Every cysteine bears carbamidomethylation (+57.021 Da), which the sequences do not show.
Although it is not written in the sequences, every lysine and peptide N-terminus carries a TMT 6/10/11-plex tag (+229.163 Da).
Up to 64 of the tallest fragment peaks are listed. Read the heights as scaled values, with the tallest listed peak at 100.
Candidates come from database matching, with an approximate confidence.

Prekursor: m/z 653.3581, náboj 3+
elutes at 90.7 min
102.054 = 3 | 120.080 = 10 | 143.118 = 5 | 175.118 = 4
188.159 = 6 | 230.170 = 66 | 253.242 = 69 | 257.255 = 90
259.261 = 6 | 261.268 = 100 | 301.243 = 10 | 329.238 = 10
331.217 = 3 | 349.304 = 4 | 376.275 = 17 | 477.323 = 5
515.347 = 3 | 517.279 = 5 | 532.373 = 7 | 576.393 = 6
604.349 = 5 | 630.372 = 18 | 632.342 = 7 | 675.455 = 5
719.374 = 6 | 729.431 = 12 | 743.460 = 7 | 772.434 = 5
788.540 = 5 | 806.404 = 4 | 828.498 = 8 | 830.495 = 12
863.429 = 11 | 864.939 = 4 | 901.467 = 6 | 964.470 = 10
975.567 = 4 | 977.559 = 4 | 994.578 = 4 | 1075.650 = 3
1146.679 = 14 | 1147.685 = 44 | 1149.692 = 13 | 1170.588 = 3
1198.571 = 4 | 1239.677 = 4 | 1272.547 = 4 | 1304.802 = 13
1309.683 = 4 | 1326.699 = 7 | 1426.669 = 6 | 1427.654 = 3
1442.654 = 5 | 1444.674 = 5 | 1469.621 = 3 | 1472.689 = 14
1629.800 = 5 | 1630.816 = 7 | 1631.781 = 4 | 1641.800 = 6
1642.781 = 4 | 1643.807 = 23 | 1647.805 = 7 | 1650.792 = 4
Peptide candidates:
* VSSESSGTFSLDRK 99%
Mods: only the fixed ones
Formula: C78[13C]8H142N20[15N]2O29
Error: +0.1 ppm
Share of listed intensity explained: 32%
Bond coverage: 9 of 13
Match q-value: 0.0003
Measured neutral mass: 1957.052 Da
Stretches of unproven order: S2-E4, F9-S10, L11-D12
Ion assignments: 230.17 (intact tag), 630.37 (y3-NH3), 376.28 (y1), 830.50 (y5-NH3), 863.43 (b7), 329.24 (b1), 964.47 (b8), 301.24 (a1), 120.08 (F immonium), 1630.82 (y13 isotope), 743.46 (y4-NH3), 532.37 (y2), 1326.70 (y10), 632.34 (b4), 1426.67 (b12), 719.37 (b5), 1629.80 (y13), 604.35 (a4), 1309.68 (y10-NH3), 977.56 (y6-NH3), 994.58 (y6), 1239.68 (y9), 806.40 (b6), 1198.57 (b10), 515.35 (y2-NH3), 102.05 (E immonium)

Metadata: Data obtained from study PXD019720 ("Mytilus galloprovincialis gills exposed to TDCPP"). Sample origin: Mytilus galloprovincialis. Sample details: run type: fraction series; material: gills; mixed conditions: control, solvent control (acetone) and TDCPP 10 µg/L at 7 and 28 days; extract: high pH reversed-phase peptide fraction; fraction: fraction 5. Proteolysis: trypsin. The peptides were measured on LTQ Orbitrap Elite.